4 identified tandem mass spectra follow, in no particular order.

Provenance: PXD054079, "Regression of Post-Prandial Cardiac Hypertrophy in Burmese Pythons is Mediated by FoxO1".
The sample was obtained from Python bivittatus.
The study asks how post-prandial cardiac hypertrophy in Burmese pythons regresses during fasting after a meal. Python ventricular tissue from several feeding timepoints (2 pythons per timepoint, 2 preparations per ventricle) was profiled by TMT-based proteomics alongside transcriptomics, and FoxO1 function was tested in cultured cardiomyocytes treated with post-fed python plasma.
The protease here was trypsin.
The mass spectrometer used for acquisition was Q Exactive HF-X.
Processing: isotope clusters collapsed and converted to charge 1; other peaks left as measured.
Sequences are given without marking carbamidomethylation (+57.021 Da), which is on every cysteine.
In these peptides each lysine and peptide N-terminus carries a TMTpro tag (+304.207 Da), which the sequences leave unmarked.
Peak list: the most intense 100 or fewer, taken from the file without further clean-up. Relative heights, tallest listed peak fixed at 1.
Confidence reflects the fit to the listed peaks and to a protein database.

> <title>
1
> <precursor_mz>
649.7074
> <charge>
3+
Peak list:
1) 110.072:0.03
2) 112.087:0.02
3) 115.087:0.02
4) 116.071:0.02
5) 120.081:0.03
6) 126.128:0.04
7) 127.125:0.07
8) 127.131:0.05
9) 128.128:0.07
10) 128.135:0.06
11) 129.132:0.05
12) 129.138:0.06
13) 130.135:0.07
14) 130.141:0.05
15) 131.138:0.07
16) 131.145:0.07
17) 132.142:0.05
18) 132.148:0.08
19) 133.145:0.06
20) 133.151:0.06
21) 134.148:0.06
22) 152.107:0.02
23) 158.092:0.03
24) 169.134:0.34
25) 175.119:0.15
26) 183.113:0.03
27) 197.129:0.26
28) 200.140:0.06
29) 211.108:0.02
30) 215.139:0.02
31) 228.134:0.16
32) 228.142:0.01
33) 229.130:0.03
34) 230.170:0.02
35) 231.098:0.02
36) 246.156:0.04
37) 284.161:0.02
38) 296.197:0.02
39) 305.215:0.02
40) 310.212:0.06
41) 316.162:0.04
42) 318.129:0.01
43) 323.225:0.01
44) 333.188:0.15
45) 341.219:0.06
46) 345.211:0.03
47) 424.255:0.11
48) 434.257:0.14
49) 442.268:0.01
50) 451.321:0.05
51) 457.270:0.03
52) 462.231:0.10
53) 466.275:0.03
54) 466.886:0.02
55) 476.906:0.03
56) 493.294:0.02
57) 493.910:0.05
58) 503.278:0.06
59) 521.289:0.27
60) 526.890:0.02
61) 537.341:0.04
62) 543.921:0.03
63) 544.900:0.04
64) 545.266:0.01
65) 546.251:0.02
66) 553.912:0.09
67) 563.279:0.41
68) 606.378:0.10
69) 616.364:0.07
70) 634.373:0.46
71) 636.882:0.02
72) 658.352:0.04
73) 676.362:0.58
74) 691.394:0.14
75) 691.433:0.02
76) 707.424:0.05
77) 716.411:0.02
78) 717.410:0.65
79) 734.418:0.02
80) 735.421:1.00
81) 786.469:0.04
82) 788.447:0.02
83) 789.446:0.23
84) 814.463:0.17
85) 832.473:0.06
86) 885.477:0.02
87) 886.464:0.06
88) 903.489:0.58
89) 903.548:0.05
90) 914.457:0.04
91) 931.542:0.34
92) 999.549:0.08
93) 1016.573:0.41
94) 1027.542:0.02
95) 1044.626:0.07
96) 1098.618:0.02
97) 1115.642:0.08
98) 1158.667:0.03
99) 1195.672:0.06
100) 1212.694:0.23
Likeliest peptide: ESLTPVLNLLTESAR
Confidence: 99%
Modifications: only the fixed ones
Theoretical neutral mass: 1946.1009 Da
Precursor neutral mass: 1946.100 Da
Order taken from the database: none
Ion assignments: 112.087 (imm R-NH3); 126.128 (tag reporter); 127.125 (tag reporter); 127.131 (tag reporter); 128.128 (tag reporter); 128.135 (tag reporter); 129.132 (tag reporter); 129.138 (tag reporter); 130.135 (tag reporter); 130.141 (tag reporter); 131.138 (tag reporter); 131.145 (tag reporter); 132.142 (tag reporter); 132.148 (tag reporter); 133.145 (tag reporter); 133.151 (tag reporter); 134.148 (tag reporter); 158.092 (y1-NH3+); 169.134 (int. PV-CO); 175.119 (y1+); 197.129 (int. PV); 200.140 (int. LN-CO); 215.139 (int. LT); 228.134 (int. LN); 229.130 (y2-NH3+); 231.098 (int. TE); 246.156 (y2+); 305.215 (whole tag); 310.212 (int. PVL); 316.162 (y3-NH3+); 318.129 (int. TES); 333.188 (y3+); 341.219 (int. LNL); 424.255 (int. PVLN); 434.257 (b1+); 442.268 (int. NLLT); 462.231 (y4+); 493.294 (a2+); 503.278 (b2-H2O+); 521.289 (b2+); 537.341 (int. PVLNL); 545.266 (y5-H2O+); 546.251 (y5-NH3+); 563.279 (y5+); 606.378 (a3+); 616.364 (b3-H2O+); 634.373 (b3+); 658.352 (y6-H2O+); 676.362 (y6+); 707.424 (a4+); 717.410 (b4-H2O+); 735.421 (b4+); 789.446 (y7+); 814.463 (b5-H2O+); 832.473 (b5+); 885.477 (y8-H2O+); 886.464 (y8-NH3+); 903.489 (y8+); 903.548 (a6+); 931.542 (b6+); 999.549 (y9-NH3+); 1016.573 (y9+); 1044.626 (b7+); 1098.618 (y10-NH3+); 1115.642 (y10+); 1158.667 (b8+); 1195.672 (y11-NH3+); 1212.694 (y11+)

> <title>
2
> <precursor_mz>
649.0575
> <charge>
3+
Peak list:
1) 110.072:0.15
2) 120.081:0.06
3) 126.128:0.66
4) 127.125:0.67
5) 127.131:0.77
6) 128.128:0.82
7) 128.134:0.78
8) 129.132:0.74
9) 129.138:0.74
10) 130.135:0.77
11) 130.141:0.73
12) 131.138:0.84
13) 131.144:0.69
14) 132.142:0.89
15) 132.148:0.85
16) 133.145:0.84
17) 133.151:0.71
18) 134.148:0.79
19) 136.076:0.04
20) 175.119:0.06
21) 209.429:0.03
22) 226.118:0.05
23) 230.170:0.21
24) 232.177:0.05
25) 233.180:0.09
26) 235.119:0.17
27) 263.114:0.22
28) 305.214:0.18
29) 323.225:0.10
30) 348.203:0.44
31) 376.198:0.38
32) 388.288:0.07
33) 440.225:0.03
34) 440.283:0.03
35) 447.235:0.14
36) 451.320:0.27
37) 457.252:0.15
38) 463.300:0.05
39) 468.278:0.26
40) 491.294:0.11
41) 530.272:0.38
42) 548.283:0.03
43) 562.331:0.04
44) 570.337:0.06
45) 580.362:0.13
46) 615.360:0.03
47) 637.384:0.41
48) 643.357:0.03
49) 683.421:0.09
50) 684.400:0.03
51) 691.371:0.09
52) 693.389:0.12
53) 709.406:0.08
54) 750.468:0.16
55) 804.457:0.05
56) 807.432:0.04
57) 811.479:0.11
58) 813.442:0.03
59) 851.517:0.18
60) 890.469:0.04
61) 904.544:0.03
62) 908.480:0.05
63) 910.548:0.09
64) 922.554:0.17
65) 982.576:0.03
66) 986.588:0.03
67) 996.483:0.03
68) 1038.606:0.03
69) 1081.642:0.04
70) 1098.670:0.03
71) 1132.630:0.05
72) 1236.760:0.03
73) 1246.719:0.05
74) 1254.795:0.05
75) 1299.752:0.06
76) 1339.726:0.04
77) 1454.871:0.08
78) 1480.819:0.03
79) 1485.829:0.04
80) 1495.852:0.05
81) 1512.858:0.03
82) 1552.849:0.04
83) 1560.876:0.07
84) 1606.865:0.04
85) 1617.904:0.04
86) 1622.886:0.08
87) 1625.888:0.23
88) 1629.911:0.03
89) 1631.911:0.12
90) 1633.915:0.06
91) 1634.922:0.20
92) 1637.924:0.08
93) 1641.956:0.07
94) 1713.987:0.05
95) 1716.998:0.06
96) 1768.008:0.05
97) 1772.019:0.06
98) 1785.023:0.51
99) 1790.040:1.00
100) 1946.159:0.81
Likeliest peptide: WAELKEEK
Confidence: 90%
Modifications: only the fixed ones
Theoretical neutral mass: 1944.1502 Da
Precursor neutral mass: 1944.151 Da
Order taken from the database: none
Ion assignments: 126.128 (tag reporter); 127.125 (tag reporter); 127.131 (tag reporter); 128.128 (tag reporter); 128.134 (tag reporter); 129.132 (tag reporter); 129.138 (tag reporter); 130.135 (tag reporter); 130.141 (tag reporter); 131.138 (tag reporter); 131.144 (tag reporter); 132.142 (tag reporter); 132.148 (tag reporter); 133.145 (tag reporter); 133.151 (tag reporter); 134.148 (tag reporter); 305.214 (whole tag); 451.320 (y1+); 463.300 (a1+); 491.294 (b1+); 562.331 (b2+); 580.362 (y2+); 683.421 (y6-H2O++); 691.371 (b3+); 709.406 (y3+); 804.457 (b4+); 1236.760 (b5+); 1254.795 (y5+); 1454.871 (y7+)

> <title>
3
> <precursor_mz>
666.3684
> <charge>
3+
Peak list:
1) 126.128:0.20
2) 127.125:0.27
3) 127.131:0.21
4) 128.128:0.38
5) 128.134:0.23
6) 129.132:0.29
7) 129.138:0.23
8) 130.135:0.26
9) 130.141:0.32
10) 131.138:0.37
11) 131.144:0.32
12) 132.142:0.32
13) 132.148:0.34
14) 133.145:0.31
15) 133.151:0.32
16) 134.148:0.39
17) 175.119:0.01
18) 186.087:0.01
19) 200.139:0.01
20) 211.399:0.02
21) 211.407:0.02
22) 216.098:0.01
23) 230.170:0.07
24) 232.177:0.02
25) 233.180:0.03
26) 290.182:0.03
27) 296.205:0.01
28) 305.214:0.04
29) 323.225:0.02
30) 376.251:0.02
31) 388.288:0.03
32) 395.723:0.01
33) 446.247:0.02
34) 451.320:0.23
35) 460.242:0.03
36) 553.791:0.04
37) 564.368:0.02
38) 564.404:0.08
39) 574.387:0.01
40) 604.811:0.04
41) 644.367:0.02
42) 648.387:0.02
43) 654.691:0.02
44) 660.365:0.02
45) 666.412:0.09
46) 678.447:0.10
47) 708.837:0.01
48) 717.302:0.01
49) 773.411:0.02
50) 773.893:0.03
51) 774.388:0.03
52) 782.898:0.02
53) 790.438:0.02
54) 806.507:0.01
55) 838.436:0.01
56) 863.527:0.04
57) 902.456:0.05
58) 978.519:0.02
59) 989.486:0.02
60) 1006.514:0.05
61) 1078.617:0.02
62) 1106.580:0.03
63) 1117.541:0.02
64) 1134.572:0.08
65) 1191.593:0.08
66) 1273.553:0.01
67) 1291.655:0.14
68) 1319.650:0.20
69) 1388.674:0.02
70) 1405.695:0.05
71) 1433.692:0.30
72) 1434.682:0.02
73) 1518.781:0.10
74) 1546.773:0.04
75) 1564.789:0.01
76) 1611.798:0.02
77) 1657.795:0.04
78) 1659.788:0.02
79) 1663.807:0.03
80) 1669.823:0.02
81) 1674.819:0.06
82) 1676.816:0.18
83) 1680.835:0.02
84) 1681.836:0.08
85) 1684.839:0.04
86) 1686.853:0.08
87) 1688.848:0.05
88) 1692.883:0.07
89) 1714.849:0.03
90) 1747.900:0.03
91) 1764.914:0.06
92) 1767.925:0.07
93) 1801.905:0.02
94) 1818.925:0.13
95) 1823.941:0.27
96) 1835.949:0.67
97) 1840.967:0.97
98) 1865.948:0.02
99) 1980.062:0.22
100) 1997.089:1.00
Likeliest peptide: AREEESQGQNLK
Confidence: 99%
Modifications: only the fixed ones
Theoretical neutral mass: 1996.0835 Da
Precursor neutral mass: 1996.083 Da
Order taken from the database: R2-E4
Ion assignments: 126.128 (tag reporter); 127.125 (tag reporter); 127.131 (tag reporter); 128.128 (tag reporter); 128.134 (tag reporter); 129.132 (tag reporter); 129.138 (tag reporter); 130.135 (tag reporter); 130.141 (tag reporter); 131.138 (tag reporter); 131.144 (tag reporter); 132.142 (tag reporter); 132.148 (tag reporter); 133.145 (tag reporter); 133.151 (tag reporter); 134.148 (tag reporter); 305.214 (whole tag); 376.251 (b1+); 395.723 (b4++); 451.320 (y1+); 460.242 (b5++); 564.404 (y2+); 644.367 (b3-NH3+); 660.365 (p-H2O+++); 678.447 (y3+); 708.837 (b10-NH3++); 773.411 (b4-NH3+); 773.893 (b11++); 774.388 (b11++ isotope); 790.438 (b4+); 806.507 (y4+); 863.527 (y5+); 902.456 (b5-NH3+); 978.519 (a6+); 989.486 (b6-NH3+); 1006.514 (b6+); 1078.617 (y7+); 1106.580 (a7+); 1117.541 (b7-NH3+); 1134.572 (b7+); 1191.593 (b8+); 1291.655 (a9+); 1319.650 (b9+); 1405.695 (a10+); 1433.692 (b10+); 1518.781 (a11+); 1546.773 (b11+); 1997.089 (p+)

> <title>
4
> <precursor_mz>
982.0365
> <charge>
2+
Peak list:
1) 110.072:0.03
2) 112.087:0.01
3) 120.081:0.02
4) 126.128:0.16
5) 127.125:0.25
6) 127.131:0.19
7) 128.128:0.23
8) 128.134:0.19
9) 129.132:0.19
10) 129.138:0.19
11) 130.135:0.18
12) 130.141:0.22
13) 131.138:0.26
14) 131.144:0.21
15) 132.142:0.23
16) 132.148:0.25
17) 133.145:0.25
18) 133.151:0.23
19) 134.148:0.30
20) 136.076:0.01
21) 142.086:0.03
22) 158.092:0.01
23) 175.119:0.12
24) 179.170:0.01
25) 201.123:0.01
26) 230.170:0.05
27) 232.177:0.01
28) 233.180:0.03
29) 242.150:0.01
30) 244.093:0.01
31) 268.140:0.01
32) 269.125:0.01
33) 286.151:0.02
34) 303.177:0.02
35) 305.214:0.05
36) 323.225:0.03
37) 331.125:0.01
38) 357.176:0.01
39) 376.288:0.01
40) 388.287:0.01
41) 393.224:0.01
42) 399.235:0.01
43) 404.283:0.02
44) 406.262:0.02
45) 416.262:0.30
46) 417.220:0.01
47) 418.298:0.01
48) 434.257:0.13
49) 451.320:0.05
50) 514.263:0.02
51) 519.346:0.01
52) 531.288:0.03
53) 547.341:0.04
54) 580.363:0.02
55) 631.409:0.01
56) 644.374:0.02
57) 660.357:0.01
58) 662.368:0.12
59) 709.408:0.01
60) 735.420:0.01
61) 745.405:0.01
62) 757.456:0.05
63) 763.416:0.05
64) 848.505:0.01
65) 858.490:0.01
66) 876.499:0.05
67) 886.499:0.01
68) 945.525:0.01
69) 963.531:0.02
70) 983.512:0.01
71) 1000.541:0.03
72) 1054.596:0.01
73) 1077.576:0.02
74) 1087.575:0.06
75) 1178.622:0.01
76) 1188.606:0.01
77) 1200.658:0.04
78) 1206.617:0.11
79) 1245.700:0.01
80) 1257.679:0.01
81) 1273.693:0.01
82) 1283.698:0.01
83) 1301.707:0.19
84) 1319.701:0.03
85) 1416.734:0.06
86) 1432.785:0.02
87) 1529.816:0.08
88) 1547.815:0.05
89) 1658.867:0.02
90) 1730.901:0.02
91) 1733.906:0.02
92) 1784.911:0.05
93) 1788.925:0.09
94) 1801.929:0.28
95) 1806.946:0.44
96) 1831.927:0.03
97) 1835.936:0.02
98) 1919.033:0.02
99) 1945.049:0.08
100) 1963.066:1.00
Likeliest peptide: ELDTLSNEIIDLQR
Confidence: 99%
Modifications: only the fixed ones
Theoretical neutral mass: 1962.0594 Da
Precursor neutral mass: 1962.058 Da
Order taken from the database: none
Ion assignments: 112.087 (imm R-NH3); 126.128 (tag reporter); 127.125 (tag reporter); 127.131 (tag reporter); 128.128 (tag reporter); 128.134 (tag reporter); 129.132 (tag reporter); 129.138 (tag reporter); 130.135 (tag reporter); 130.141 (tag reporter); 131.138 (tag reporter); 131.144 (tag reporter); 132.142 (tag reporter); 132.148 (tag reporter); 133.145 (tag reporter); 133.151 (tag reporter); 134.148 (tag reporter); 158.092 (y1-NH3+); 175.119 (y1+); 201.123 (int. LS); 242.150 (int. LQ); 244.093 (int. NE); 286.151 (y2-NH3+); 303.177 (y2+); 305.214 (whole tag); 331.125 (int. SNE); 357.176 (int. NEI); 399.235 (y3-NH3+); 406.262 (a1+); 416.262 (y3+); 434.257 (b1+); 514.263 (y4-NH3+); 519.346 (a2+); 531.288 (y4+); 547.341 (b2+); 644.374 (y5+); 662.368 (b3+); 735.420 (a4+); 745.405 (b4-H2O+); 757.456 (y6+); 763.416 (b4+); 848.505 (a5+); 858.490 (b5-H2O+); 876.499 (b5+); 886.499 (y7+); 945.525 (b6-H2O+); 963.531 (b6+); 1000.541 (y8+); 1077.576 (b7+); 1087.575 (y9+); 1178.622 (a8+); 1188.606 (b8-H2O+); 1200.658 (y10+); 1206.617 (b8+); 1283.698 (y11-H2O+); 1301.707 (y11+); 1319.701 (b9+); 1416.734 (y12+); 1432.785 (b10+); 1529.816 (y13+); 1547.815 (b11+); 1963.066 (p+)